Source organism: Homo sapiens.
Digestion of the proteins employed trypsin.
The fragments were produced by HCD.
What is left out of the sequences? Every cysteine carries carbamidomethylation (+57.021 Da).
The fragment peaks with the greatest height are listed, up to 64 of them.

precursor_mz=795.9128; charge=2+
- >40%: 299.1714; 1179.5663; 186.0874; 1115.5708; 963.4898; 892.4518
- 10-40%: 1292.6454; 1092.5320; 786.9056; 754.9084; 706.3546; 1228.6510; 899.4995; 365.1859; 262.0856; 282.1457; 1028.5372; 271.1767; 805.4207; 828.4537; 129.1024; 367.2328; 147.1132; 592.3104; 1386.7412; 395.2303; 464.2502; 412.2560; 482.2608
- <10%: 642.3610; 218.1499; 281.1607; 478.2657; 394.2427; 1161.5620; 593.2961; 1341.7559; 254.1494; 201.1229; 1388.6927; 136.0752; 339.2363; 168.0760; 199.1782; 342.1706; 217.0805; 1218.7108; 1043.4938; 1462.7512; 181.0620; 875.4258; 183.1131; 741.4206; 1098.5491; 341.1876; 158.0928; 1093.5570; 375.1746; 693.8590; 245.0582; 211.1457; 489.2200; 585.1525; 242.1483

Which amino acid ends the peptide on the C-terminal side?
The residue is lysine (K).

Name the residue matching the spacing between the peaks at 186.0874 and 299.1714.
That is a gap of 113.0840, so it matches leucine or isoleucine (L/I) (residue mass 113.0841).

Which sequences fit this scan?
  QGLLSEASVNNLM(ox)AK (99%)

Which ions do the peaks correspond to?
y1-H2O 129.1024, y1 147.1132, a2 158.0928, b2-H2O 168.0760, b2 186.0874, y2-NH3 201.1229, internal-SE 217.0805, y2 218.1499, a3 271.1767, b3-H2O 281.1607, b3-NH3 282.1457, b3 299.1714, y3 365.1859, b4-H2O 394.2427, b4-NH3 395.2303, b4 412.2560, y4 478.2657, b5-NH3 482.2608, y5 592.3104, y6 706.3546, y7-CH4SO 741.4206, precursor-H2O++ 786.9056, y7 805.4207, y8-CH4SO 828.4537, y8-NH3 875.4258, y8 892.4518, y9 963.4898, y10-CH4SO 1028.5372, y10 1092.5320, y11-CH4SO 1115.5708, y11-H2O 1161.5620, y11 1179.5663, y12-CH4SO 1228.6510, y12 1292.6454, y13-NH3 1388.6927, y14 1462.7512